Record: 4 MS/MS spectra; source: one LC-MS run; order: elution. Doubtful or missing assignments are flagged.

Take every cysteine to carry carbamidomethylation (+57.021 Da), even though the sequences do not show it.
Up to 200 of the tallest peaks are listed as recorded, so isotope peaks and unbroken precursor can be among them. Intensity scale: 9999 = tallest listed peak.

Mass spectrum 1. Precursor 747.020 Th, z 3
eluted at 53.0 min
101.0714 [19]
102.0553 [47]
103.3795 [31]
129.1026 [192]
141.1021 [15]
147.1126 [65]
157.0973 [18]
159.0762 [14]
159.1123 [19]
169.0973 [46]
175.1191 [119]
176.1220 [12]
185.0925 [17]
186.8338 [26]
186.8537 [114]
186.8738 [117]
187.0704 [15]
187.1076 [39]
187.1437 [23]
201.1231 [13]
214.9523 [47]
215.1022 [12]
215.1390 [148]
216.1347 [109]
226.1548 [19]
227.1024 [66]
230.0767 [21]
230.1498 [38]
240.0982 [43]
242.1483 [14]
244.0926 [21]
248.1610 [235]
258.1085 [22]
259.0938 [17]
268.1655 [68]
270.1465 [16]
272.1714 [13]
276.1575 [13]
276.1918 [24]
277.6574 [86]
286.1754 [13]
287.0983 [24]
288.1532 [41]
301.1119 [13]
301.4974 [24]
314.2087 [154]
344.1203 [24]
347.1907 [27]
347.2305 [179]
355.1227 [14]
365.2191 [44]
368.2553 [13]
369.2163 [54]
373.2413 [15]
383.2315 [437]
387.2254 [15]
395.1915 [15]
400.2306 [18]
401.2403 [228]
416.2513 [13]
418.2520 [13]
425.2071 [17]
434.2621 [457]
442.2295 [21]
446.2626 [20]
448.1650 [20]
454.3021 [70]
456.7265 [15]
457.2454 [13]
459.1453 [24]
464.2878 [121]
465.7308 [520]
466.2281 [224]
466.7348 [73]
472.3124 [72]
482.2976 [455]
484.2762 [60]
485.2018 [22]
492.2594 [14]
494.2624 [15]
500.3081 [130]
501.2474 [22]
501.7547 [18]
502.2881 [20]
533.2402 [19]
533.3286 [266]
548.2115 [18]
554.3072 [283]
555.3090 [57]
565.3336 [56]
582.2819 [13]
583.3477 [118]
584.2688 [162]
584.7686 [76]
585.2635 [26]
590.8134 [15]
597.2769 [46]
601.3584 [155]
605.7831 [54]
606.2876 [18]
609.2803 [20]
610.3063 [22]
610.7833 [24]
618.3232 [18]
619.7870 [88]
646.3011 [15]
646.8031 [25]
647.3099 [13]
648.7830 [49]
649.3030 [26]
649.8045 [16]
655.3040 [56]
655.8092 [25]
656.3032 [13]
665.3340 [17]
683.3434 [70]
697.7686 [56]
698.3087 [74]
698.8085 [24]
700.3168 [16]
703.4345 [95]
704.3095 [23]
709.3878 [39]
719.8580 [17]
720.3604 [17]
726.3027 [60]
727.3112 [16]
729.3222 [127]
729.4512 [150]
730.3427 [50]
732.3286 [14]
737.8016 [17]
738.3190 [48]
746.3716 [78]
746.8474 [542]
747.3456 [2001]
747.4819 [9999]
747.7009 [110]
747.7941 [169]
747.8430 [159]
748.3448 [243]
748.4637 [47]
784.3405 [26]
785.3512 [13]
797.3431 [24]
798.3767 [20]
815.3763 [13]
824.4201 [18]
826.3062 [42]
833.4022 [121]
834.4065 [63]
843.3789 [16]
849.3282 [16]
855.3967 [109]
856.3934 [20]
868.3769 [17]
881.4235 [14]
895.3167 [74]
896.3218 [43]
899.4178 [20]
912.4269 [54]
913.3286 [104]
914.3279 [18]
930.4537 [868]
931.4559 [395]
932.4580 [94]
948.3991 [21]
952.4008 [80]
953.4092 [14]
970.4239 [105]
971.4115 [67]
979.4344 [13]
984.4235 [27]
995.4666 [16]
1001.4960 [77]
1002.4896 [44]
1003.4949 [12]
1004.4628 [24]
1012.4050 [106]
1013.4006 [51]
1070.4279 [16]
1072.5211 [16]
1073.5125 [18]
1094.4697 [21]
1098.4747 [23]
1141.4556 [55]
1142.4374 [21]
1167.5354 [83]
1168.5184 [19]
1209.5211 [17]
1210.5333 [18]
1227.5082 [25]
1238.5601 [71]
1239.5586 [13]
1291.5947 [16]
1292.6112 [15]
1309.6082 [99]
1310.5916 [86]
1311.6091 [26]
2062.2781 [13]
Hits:
#1 SKPEPAVN(+0.98)GGGGDAAPSGNEVAEK [fairly high]
Identified fragments: 930.45 y(9)+; 465.73 y(9)++; 931.46 y(9)+ isotope; 466.23 y(9)++ isotope; 129.10 y(1)-H2O+; 584.27 b(13)++; 833.40 y(8)+; 216.13 b(2)+; 1309.61 b(15)+; 932.46 y(9)+ 2nd isotope; 619.79 b(14)++; 1167.54 b(13)+; 1001.50 y(10)+; 584.77 b(13)++ isotope; 1238.56 b(14)+; 268.17 internal PAV; 147.11 y(1)+; 834.41 y(8)+ isotope; 655.30 b(15)++; 102.06 imm. E; 288.15 y(5)++; 709.39 b(7)+; 347.19 y(3)+; 655.81 b(15)++ isotope; 610.78 b(14)-H2O++; 287.10 internal N(+0.98)GGG; 258.11 internal DAA; 501.25 y(10)++; 485.20 internal PSGNE; 244.09 internal GDA; 442.23 b(4)+; 230.08 internal N(+0.98)GG; 446.26 y(4)+; 899.42 y(20)++; 824.42 b(8)+; 157.10 b(3)++; 425.21 b(4)-NH3+; 1291.59 b(15)-H2O+; 270.15 b(5)++; 995.47 b(11)+; 1072.52 y(11)+; 494.26 internal PEPAV; 646.30 b(15)-H2O++; 456.73 y(9)-H2O++; 395.19 internal PEPA; 301.11 internal GNE; 815.38 y(18)++; 276.16 y(2)+; 1239.56 b(14)+ isotope

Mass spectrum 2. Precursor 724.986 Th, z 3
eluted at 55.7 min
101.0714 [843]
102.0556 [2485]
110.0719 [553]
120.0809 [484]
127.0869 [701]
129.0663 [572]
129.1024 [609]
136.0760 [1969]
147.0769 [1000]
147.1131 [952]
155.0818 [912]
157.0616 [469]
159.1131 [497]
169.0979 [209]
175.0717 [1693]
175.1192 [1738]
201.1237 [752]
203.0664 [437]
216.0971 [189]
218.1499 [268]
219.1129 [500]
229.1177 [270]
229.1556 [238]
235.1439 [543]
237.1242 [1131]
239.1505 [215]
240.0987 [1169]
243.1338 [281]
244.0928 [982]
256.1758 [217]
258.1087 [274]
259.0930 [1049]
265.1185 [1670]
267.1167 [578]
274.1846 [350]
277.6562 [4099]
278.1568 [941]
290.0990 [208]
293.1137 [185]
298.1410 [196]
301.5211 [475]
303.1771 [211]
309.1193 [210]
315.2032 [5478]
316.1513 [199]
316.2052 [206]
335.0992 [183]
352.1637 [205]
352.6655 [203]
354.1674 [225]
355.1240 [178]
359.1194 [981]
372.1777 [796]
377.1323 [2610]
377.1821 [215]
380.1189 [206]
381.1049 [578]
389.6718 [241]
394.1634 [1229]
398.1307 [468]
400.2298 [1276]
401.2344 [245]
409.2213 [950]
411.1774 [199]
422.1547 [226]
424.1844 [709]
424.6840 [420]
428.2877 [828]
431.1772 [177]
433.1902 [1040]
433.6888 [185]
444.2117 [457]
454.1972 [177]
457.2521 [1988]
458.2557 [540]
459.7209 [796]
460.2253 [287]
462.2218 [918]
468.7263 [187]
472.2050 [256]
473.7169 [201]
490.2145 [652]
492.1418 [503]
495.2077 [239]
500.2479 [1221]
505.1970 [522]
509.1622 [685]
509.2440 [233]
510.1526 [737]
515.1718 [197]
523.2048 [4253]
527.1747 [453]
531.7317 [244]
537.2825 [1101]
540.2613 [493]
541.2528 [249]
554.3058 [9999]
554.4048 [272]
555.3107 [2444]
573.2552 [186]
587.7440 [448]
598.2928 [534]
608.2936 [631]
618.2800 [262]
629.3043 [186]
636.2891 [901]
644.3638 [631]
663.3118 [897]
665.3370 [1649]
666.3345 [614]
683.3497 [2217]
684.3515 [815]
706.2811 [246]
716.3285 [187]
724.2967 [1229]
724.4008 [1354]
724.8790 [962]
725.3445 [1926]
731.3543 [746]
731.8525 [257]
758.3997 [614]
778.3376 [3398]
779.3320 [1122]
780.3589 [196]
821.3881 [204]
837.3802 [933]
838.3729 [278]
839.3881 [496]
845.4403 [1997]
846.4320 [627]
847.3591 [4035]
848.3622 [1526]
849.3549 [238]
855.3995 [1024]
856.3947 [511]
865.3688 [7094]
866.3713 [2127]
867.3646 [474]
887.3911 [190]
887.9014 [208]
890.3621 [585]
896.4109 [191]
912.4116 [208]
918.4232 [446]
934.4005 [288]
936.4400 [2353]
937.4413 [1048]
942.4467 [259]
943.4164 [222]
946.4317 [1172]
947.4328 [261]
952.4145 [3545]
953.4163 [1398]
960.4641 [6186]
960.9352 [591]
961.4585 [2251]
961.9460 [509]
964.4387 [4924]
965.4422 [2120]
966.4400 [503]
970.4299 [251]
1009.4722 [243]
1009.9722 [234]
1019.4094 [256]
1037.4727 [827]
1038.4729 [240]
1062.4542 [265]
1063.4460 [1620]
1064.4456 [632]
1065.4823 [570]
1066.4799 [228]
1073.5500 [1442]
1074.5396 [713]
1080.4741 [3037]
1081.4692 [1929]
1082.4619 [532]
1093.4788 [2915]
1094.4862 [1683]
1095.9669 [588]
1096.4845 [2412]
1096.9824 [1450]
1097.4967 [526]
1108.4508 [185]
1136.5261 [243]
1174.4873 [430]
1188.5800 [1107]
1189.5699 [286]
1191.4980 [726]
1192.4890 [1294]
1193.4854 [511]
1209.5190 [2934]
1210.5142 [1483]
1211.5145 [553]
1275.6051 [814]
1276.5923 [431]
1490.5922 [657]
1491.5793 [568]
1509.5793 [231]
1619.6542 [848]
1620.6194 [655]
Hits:
#1 VREDYDSVEQD(-18.01)GDEPGPQR [medium]
#2 VREDYDSVEQDGD(-18.01)EPGPQR [very low]
Positional isomers that this scan does not fully resolve.
Identified fragments under the best match: 554.31 y(5)+; 865.37 b(7)+; 964.44 b(8)+; 277.66 y(5)++; 847.36 b(7)-H2O+; 952.41 y(9)+; 778.34 b(6)+; 1080.47 y(10)+; 1209.52 y(11)+; 1093.48 b(9)+; 102.06 imm. E; 555.31 y(5)+ isotope; 936.44 a(8)+; 683.35 y(6)+; 866.37 b(7)+ isotope; 965.44 b(8)+ isotope; 457.25 y(4)+; 136.08 imm. Y; 1081.47 y(10)+ isotope; 175.12 y(1)+; 175.07 internal DS-CO; 1094.49 b(9)+ isotope; 665.34 y(6)-H2O+; 1063.45 y(10)-NH3+; 848.36 b(7)-H2O+ isotope; 1210.51 y(11)+ isotope; 953.42 y(9)+ isotope; 1192.49 y(11)-NH3+; 400.23 y(3)+; 500.25 b(4)+; 946.43 b(8)-H2O+; 240.10 internal EQ-H2O; 537.28 y(5)-NH3+; 937.44 a(8)+ isotope; 433.19 b(7)++; 855.40 y(8)+; 278.16 y(5)++ isotope; 837.38 y(8)-H2O+; 155.08 internal PG; 663.31 b(5)+; 1619.65 b(14)+; 101.07 imm. Q; 684.35 y(6)+ isotope; 201.12 internal VE-CO; 1191.50 y(11)-H2O+; 424.18 b(7)-H2O++; 127.09 internal PG-CO; 1490.59 b(13)+; 1064.45 y(10)-NH3+ isotope; 666.33 y(6)-H2O+ isotope; 1065.48 a(9)+; 1211.51 y(11)+ 2nd isotope; 458.26 y(4)+ isotope; 1193.49 y(11)-NH3+ isotope; 966.44 b(8)+ 2nd isotope; 120.08 b(2)-NH3++; 398.13 internal QD(-18.01)GD; 444.21 internal SVEQ; 203.07 internal DS; 424.68 b(7)-H2O++ isotope; 934.40 y(9)-H2O+; 838.37 y(8)-NH3+; 258.11 internal EQ; 229.12 internal VE; 1062.45 y(10)-H2O+; 947.43 b(8)-H2O+ isotope; 401.23 y(3)+ isotope; 531.73 y(10)-H2O++; 389.67 b(6)++; 1066.48 a(9)+ isotope; 256.18 b(2)+; 239.15 b(2)-NH3+; 303.18 y(2)+; 473.72 b(8)-H2O++; 316.15 internal SVE; 298.14 internal SVE-H2O; 780.36 y(7)-H2O+; 433.69 b(7)++ isotope; 355.12 internal EQD(-18.01); 454.20 internal VEQD(-18.01); 431.18 internal DSVE

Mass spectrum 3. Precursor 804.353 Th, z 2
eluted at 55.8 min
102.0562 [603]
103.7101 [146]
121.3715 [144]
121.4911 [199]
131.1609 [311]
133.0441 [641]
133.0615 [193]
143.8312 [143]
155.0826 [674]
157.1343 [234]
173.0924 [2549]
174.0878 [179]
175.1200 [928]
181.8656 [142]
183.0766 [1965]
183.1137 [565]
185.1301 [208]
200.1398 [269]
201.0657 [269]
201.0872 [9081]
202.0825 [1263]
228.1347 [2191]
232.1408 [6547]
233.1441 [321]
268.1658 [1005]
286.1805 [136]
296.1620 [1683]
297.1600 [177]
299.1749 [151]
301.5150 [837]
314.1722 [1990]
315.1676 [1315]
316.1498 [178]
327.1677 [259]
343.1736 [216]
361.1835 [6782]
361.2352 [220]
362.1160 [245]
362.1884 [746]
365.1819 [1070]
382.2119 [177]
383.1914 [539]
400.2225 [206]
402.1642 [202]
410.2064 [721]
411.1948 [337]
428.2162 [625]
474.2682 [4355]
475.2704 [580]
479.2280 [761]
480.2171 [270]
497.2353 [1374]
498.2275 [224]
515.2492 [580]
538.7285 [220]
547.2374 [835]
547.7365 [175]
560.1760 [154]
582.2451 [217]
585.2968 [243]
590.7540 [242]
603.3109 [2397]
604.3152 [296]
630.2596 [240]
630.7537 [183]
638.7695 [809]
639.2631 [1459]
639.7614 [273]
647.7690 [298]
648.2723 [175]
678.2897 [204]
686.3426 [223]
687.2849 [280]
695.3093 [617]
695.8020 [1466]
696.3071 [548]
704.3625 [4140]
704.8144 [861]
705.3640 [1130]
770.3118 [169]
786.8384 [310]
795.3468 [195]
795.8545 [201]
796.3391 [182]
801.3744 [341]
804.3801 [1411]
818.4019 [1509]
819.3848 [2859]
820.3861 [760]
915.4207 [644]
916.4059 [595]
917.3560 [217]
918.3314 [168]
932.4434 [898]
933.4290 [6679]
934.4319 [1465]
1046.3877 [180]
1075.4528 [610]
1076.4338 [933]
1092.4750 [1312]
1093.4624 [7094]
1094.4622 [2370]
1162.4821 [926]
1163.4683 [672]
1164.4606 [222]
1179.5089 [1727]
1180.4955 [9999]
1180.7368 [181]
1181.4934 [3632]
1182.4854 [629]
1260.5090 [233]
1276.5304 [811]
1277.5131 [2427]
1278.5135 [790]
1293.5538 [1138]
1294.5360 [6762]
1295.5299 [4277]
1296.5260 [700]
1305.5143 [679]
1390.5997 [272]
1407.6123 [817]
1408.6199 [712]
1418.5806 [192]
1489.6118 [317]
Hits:
#1 EALNSCNN(+0.98)TEIEGR [medium]
#2 EALNSCN(+0.98)NTEIEGR [very low]
Positional isomers that this scan does not fully resolve.
Identified fragments under the best match: 1180.50 y(10)+; 201.09 b(2)+; 1093.46 y(9)+; 361.18 y(3)+; 1294.54 y(11)+; 933.43 y(8)+; 232.14 y(2)+; 474.27 y(4)+; 1295.53 y(11)+ isotope; 704.36 y(6)+; 1181.49 y(10)+ isotope; 819.38 y(7)+; 173.09 a(2)+; 1277.51 y(11)-NH3+; 603.31 y(5)+; 1094.46 y(9)+ isotope; 228.13 internal LN; 314.17 b(3)+; 183.08 b(2)-H2O+; 296.16 b(3)-H2O+; 695.80 y(12)-NH3++; 934.43 y(8)+ isotope; 639.26 y(11)-NH3++; 497.24 b(5)-H2O+; 315.17 internal LNS; 202.08 internal NS; 705.36 y(6)+ isotope; 1076.43 y(9)-NH3+; 175.12 y(1)+; 1162.48 y(10)-H2O+; 547.24 y(9)++; 1407.61 y(12)+; 1276.53 y(11)-H2O+; 638.77 y(11)-H2O++; 1278.51 y(11)-NH3+ isotope; 820.39 y(7)+ isotope; 362.19 y(3)+ isotope; 410.21 b(4)-H2O+; 1408.62 y(12)+ isotope; 1296.53 y(11)+ 2nd isotope; 1163.47 y(10)-NH3+; 915.42 y(8)-H2O+; 133.04 imm. C(cam); 428.22 b(4)+; 695.31 y(12)-H2O++; 1075.45 y(9)-H2O+; 102.06 a(1)+; 916.41 y(8)-NH3+; 475.27 y(4)+ isotope; 515.25 b(5)+; 696.31 y(12)-NH3++ isotope; 801.37 y(7)-H2O+; 233.14 y(2)+ isotope; 647.77 y(11)++; 604.32 y(5)+ isotope; 639.76 y(11)-NH3++ isotope; 1390.60 y(12)-NH3+; 200.14 internal LN-CO; 362.12 internal NSC; 585.30 y(5)-H2O+; 590.75 y(10)++; 157.13 internal AL-CO; 498.23 b(5)-NH3+; 686.34 y(6)-H2O+; 343.17 y(3)-H2O+; 185.13 internal AL; 400.22 a(4)+; 795.85 parent-H2O++ isotope; 795.35 parent-H2O++; 174.09 internal NS-CO; 648.27 y(11)++ isotope; 547.74 y(9)++ isotope; 299.17 internal ALN; 286.18 a(3)+

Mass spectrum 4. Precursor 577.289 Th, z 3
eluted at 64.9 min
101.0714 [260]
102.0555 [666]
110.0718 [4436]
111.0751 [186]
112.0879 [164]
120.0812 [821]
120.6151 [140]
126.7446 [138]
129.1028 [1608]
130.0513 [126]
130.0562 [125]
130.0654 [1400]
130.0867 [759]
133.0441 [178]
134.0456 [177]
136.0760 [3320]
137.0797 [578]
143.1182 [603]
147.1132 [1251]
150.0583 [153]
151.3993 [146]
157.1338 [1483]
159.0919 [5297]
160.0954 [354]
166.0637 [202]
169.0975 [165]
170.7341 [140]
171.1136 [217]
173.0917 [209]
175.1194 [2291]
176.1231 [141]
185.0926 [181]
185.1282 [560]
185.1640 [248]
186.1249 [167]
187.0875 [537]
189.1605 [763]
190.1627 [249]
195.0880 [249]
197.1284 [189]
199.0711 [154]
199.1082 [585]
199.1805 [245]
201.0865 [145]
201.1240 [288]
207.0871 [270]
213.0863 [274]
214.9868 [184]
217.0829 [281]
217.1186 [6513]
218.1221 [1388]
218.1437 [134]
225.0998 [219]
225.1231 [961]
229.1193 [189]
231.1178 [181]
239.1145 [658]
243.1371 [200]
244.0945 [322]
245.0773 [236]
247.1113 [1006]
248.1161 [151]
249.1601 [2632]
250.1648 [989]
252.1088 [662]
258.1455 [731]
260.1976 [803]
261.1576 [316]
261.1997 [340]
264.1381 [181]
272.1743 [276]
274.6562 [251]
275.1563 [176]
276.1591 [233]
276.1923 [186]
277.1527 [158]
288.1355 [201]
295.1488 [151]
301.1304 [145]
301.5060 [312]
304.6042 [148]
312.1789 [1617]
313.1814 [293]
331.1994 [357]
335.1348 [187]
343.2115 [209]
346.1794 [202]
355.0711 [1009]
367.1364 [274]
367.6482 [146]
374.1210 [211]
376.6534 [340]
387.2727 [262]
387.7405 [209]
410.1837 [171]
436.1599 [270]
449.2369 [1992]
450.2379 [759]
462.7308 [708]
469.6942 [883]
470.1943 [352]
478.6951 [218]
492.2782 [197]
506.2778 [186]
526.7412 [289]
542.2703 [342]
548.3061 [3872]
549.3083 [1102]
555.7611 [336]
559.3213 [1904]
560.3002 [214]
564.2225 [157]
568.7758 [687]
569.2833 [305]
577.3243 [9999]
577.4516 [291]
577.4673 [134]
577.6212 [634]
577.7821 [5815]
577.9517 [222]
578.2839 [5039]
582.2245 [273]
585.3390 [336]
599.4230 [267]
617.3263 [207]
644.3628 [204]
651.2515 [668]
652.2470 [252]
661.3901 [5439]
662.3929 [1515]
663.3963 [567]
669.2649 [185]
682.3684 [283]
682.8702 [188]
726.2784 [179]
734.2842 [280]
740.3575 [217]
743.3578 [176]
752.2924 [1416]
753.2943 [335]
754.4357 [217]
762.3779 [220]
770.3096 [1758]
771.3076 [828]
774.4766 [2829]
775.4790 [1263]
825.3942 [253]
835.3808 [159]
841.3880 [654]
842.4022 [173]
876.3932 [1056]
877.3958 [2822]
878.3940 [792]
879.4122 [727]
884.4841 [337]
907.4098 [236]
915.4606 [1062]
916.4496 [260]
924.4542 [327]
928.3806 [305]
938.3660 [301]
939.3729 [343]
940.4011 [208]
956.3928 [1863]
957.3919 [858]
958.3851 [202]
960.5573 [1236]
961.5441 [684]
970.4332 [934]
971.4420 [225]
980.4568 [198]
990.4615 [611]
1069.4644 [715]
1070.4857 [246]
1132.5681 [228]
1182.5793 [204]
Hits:
#1 HNN(+0.98)SQSTWIIVHHR [fairly high]
#2 HN(+0.98)NSQSTWIIVHHR [very low]
Positional isomers that this scan does not fully resolve.
Identified fragments under the best match: 661.39 y(5)+; 159.09 imm. W; 110.07 imm. H; 548.31 y(4)+; 774.48 y(6)+; 175.12 y(1)+; 449.24 y(3)+; 956.39 b(8)+; 770.31 b(7)+; 312.18 y(2)+; 662.39 y(5)+ isotope; 752.29 b(7)-H2O+; 775.48 y(6)+ isotope; 960.56 y(7)+; 549.31 y(4)+ isotope; 225.12 y(3)++; 469.69 b(8)-H2O++; 957.39 b(8)+ isotope; 771.31 b(7)+ isotope; 450.24 y(3)+ isotope; 1069.46 b(9)+; 651.25 b(6)-H2O+; 252.11 b(2)+; 663.40 y(5)+ 2nd isotope; 331.20 y(5)++; 160.10 imm. W isotope; 470.19 b(8)-H2O++ isotope; 939.37 b(8)-NH3+; 376.65 b(7)-H2O++; 753.29 b(7)-H2O+ isotope; 938.37 b(8)-H2O+; 313.18 y(2)+ isotope; 682.37 y(11)++; 367.14 b(3)+; 582.22 b(5)+; 436.16 b(4)-H2O+; 101.07 imm. Q; 274.66 y(4)++; 478.70 b(8)++; 387.74 y(6)++; 644.36 y(5)-NH3+; 288.14 internal TW; 682.87 y(11)++ isotope; 335.13 b(6)++; 111.08 imm. H isotope; 669.26 b(6)+; 275.16 y(4)++ isotope; 112.09 imm. R-NH3; 564.22 b(5)-H2O+; 295.15 y(2)-NH3+; 176.12 y(1)+ isotope

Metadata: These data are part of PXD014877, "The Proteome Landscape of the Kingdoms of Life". A survey of the proteomes of about 100 taxonomically diverse organisms from all kingdoms of life (bacteria, archaea, protists, fungi, plants, animals), measured with one standardized workflow using a microstructured chromatography column. Eukaryotic digests were split into 8 high-pH reversed-phase fractions, while prokaryotes were measured as single runs. The data are used to compare proteome composition across species and to train peptide property prediction. Recorded for this sample: organism: Gallus gallus; fraction: high-pH fraction 7. Protease for the digest: trypsin. Setup: Q Exactive, HCD.